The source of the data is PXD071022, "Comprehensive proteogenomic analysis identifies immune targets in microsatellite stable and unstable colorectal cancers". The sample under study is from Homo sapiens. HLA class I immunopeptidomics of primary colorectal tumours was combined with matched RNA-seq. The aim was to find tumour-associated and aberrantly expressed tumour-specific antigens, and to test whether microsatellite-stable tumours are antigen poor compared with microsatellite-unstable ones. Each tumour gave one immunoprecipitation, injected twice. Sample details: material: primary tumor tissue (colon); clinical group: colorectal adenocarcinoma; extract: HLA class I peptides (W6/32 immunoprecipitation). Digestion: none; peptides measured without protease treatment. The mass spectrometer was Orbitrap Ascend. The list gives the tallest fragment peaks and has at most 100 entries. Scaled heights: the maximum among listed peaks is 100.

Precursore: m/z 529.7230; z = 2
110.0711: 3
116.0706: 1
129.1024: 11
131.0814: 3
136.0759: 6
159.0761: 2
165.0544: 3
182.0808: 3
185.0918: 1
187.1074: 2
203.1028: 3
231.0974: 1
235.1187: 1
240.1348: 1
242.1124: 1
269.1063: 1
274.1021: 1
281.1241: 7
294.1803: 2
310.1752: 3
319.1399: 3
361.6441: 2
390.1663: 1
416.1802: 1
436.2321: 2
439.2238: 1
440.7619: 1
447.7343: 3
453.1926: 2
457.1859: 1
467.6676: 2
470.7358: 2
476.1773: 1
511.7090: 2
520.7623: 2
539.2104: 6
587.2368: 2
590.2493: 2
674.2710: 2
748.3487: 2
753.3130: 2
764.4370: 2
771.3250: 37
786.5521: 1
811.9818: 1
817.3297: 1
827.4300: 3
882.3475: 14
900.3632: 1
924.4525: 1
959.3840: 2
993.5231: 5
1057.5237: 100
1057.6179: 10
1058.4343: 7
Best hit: GTEPSHMHY 99%
Modified residues: none; Calculated monoisotopic mass: 1057.4287 Da; Mass error: +2.6 ppm; Cleavages seen: 6 of 8; Species: Homo sapiens; Order taken from the database: G1-T2, H6-M7
What each peak is: y6+ (771.3250); y7-H2O+ (882.3475); parent+ (1058.4343); imm(Y) (136.0759); y1+ (182.0808); imm(H) (110.0711); a2+ (131.0814); y2+ (319.1399); y4+ (587.2368); int(PSHM) (453.1926); b2+ (159.0761); int(PSHMH) (590.2493); y5+ (674.2710); y6-H2O+ (753.3130); y7+ (900.3632)